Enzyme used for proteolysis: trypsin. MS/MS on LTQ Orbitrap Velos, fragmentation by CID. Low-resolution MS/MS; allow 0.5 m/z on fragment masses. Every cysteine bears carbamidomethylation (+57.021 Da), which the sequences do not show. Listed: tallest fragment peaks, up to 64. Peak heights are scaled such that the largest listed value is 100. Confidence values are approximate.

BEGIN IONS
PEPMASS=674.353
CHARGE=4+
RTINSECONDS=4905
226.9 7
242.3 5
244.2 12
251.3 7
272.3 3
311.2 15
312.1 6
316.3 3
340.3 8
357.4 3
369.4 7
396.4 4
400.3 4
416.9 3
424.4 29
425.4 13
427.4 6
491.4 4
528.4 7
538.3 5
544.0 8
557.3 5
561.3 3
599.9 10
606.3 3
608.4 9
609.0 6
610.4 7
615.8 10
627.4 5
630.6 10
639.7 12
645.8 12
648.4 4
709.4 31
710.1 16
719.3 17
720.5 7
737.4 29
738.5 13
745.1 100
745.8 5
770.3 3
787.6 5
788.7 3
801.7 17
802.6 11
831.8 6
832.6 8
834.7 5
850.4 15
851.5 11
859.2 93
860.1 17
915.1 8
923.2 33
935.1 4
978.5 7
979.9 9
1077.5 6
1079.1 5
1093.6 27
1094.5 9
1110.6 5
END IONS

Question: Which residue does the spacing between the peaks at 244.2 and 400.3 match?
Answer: The peaks are 156.1 apart, matching arginine (R) with residue mass 156.1.

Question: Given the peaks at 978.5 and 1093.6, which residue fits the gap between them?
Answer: The distance between the peaks is 115.1, which fits the residue mass of aspartate (D), 115.0.

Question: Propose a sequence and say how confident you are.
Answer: [+42.0106]-MHIPESLQDLADSEAVQFLKRPK
Confidence: high, 99%

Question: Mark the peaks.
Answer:
244.2	y2
311.2	b2
369.4	b6++
400.3	y3
424.4	b3
528.4	y4
544.0	y9++
608.4	y10++
615.8	y16+++
630.6	b11-H2O++
639.7	b11++
709.4	y12++
719.3	b6-H2O
720.5	b6-H2O isotope
737.4	b6
738.5	b6 isotope
745.1	y13++
801.7	y14++
859.2	y15++
923.2	y16++
978.5	b8
979.9	y17++
1093.6	b9
1094.5	b9 isotope

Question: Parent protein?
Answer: Synaptogyrin (SYNGR4, F1RL96), residues 1 to 23; number of other genes with the same peptide: 3.

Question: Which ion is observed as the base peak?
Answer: The annotation at m/z 745.1 is y13++, which stands for the last 13 residues (ADSEAVQFLKRPK), charge 2+.

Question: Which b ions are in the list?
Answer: b2, b3, b6, b8, b9 and b11.

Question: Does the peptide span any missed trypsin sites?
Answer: No cut occurred after K20, so the count is 1.